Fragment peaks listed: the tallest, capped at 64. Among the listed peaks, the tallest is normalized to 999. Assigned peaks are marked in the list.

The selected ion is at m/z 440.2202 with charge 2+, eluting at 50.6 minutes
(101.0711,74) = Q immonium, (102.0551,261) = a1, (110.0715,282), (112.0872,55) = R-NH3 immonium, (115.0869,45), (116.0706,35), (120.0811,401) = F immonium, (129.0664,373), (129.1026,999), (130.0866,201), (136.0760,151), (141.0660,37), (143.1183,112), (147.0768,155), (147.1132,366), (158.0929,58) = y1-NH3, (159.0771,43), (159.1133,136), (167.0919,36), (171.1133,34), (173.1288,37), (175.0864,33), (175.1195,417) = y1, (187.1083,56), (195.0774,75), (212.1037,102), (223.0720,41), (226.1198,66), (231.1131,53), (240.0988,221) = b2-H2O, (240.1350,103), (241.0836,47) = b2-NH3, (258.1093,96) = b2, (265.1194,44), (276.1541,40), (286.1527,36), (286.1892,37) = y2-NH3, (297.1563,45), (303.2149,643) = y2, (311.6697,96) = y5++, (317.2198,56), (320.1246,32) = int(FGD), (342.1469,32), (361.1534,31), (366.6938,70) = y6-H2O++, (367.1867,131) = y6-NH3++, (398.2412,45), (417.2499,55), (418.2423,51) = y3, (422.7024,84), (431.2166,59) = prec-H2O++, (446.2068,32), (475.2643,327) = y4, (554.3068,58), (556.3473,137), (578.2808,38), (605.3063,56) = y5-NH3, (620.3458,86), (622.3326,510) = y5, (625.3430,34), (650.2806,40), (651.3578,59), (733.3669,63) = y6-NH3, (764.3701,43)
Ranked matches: {"EQFGDKR": "98%"}
PTMs: none; Elemental formula: C37H58N12O13; Calculated monoisotopic mass: 878.4246 Da; Share of listed intensity explained: 45%; Cleavages seen: 5 of 6; Observed mass: 878.426 Da

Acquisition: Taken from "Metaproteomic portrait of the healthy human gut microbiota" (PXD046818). The sample: organism: human gut metagenome; material: feces; clinical group: healthy. Digestion of the proteins employed trypsin. Instrument = orbitrap; fragmentation = HCD.